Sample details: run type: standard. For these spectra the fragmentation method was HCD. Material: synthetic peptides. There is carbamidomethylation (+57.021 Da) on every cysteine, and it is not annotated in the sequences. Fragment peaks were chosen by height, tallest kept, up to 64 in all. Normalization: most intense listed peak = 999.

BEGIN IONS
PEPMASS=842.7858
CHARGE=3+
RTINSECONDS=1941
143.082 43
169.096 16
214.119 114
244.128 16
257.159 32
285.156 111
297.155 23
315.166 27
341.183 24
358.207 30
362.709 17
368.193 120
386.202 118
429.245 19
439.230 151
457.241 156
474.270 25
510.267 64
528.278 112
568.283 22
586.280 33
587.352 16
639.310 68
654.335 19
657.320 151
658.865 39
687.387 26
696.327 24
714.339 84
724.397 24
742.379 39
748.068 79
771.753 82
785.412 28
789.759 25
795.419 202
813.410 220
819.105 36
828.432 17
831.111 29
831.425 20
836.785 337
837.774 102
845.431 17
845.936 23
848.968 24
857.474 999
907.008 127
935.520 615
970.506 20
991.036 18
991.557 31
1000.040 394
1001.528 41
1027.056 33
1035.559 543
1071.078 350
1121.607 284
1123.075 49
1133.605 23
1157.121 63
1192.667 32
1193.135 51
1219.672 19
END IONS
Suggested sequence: AAAATAAEGVPSRGPPGEVIHLNVGGK (99%)
Formula: C109H180N34O35; Theoretical neutral mass: 2525.3350 Da; Order not shown by the fragments: P11-R13, P16-V19, N23-V24, G25-K27
Peak labels:
| m/z | ion |
|---|---|
| 474.270 | y5 |
| 587.352 | y6 +L |
| 362.709 | y7(2+) +H |
| 1219.672 | y12 |
| 658.865 | y13(2+) +P |
| 687.387 | y14(2+) +G |
| 857.474 | y17(2+) +PSR |
| 907.008 | y18(2+) +V |
| 935.520 | y19(2+) +G |
| 1000.040 | y20(2+) +E |
| 1035.559 | y21(2+) +A |
| 1071.078 | y22(2+) +A |
| 1121.607 | y23(2+) +T |
| 1157.121 | y24(2+) +A |
| 771.753 | y24(3+) |
| 819.105 | y26(3+) +AA |
| 143.082 | b2 +AA |
| 214.119 | b3 +A |
| 285.156 | b4 +A |
| 386.202 | b5 +T |
| 457.241 | b6 +A |
| 528.278 | b7 +A |
| 657.320 | b8 +E |
| 714.339 | b9 +G |
| 813.410 | b10 +V |
| 654.335 | b15(2+) |
| 845.431 | b19(2+) |
| 970.506 | b21(2+) +IH |
| 1133.605 | b24(2+) +LNV |
| 244.128 | y3-NH3 |
| 848.968 | y17-NH3(2+) |
| 991.036 | y20-H2O(2+) |
| 368.193 | b5-H2O |
| 439.230 | b6-H2O |
| 510.267 | b7-H2O |
| 639.310 | b8-H2O |
| 696.327 | b9-H2O |
| 257.159 | a4 |
| 358.207 | a5 |
| 429.245 | a6 |
| 785.412 | a10 |
| 836.785 | parent-H2O(3+) |
| 315.166 | AAAT internal |
| 341.183 | GVPS internal |
| 845.936 | b19(2+) M+1 |